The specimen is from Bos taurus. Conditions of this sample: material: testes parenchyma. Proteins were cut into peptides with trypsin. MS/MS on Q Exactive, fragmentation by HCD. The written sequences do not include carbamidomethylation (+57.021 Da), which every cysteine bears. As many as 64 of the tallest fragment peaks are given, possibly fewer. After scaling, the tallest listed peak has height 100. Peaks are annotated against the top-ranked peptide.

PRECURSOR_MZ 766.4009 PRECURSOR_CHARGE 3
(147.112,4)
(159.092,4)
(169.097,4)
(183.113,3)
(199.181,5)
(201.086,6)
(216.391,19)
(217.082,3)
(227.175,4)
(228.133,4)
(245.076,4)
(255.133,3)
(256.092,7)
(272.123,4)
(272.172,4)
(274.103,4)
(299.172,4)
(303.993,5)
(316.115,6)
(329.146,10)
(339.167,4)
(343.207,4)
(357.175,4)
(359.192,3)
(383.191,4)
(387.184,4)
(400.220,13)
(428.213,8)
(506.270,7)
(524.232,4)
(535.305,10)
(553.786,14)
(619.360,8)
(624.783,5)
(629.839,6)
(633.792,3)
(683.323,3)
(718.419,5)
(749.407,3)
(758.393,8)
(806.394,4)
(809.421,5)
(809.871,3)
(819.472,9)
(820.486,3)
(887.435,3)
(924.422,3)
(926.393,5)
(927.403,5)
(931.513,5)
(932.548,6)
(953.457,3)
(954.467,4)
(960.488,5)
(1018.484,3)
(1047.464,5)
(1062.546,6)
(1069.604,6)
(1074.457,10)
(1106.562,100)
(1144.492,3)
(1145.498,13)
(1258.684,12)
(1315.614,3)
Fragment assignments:
  272.17 y2 +PR
  343.21 y3 +A
  506.27 y4 +Y
  619.36 y5 +L
  718.42 y6 +V
  819.47 y7 +T
  932.55 y8 +L
  924.42 b10
  633.79 b14^2
  683.32 b15^2 +V
  624.78 b14-H2O^2
Sequences that fit:
#1 AQDGHGTSGLSSPAVLTVLYAPR (confidence 90%)
Calculated monoisotopic mass: 2296.1812 Da
Intensity explained: 12%
Bonds covered: 9 of 22
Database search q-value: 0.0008
Protein: Sialoadhesin (SIGLEC1, E1BGL8)
Residues: 577-599
Protein's organism: Bos taurus
Probable second peptide in the scan: AEAGVPAEFSIWTR (2+, m/z 767.39): b2 201.09, b3 272.12, b4 329.15, b5 428.21, y9 1106.56